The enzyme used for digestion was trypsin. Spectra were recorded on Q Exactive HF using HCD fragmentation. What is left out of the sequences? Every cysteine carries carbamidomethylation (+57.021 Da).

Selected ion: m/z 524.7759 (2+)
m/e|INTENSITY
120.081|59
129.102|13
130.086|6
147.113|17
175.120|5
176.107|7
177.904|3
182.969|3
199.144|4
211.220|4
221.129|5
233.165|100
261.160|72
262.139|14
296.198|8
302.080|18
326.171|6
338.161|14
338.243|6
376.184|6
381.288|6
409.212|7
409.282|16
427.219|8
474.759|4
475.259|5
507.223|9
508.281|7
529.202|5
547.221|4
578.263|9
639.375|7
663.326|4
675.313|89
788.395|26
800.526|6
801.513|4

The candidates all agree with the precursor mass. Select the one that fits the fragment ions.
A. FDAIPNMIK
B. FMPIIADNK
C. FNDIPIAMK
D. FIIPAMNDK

The answer is D. For the b and y ions, the match counts are 1 for A, 4 for B, 1 for C and 9 for D.

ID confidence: 0.99
Assigned peaks:
Imm-F 120.081
y1-H2O 129.102
y1-NH3 130.086
y1 147.113
a2 233.165
b2 261.160
y2 262.139
y6(2+) 338.161
y3 376.184
y4 507.223
y5 578.263
y6 675.313
y7 788.395